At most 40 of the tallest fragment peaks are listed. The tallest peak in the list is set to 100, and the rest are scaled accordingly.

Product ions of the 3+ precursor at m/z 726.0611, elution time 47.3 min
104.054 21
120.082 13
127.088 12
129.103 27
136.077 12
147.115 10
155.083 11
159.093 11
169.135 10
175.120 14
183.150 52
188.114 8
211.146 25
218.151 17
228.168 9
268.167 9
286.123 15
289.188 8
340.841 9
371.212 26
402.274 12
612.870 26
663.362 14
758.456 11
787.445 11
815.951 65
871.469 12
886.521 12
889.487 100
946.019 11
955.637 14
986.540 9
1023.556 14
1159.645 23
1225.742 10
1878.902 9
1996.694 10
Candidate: MGPIFGGMLLSGEKVAADIAAK
Est. probability: 99%
Theoretical neutral mass: 2175.1432 Da
Bonds covered: 10 of 21
Protein match: Thiamine thiazole synthase (thi4, A0A4P6HJW4)
Location: 239-260
Peaks accounted for: {"M immonium": 104.054, "F immonium": 120.082, "int(GP-CO)": 127.088, "y1-H2O": 129.103, "y1": 147.115, "int(GP)": 155.083, "int(PI-CO)": 183.150, "int(PI)": 211.146, "y2": 218.151, "int(GPI)": 268.167, "b3": 286.123, "y3": 289.188, "y8-NH3++": 371.212, "y4": 402.274, "y8": 758.456, "y16++": 787.445, "y17++": 815.951, "y18++": 889.487, "y19++": 946.019, "y12": 1159.645}

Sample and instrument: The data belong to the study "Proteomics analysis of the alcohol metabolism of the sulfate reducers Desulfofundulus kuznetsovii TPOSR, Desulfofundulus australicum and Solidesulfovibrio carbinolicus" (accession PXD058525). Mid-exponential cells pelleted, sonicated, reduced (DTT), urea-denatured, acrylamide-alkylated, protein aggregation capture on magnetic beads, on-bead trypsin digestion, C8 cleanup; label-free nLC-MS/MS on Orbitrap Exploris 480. Conditions of this sample: material: cells; genotype: wild type; treatment: electron donor: methanol; dose: 20 mM; medium: sulfate basal medium with cobalt and vitamin B12; time: mid-exponential phase. Enzyme used for proteolysis: trypsin. Fragment spectra were generated by HCD and measured on Orbitrap Exploris 480.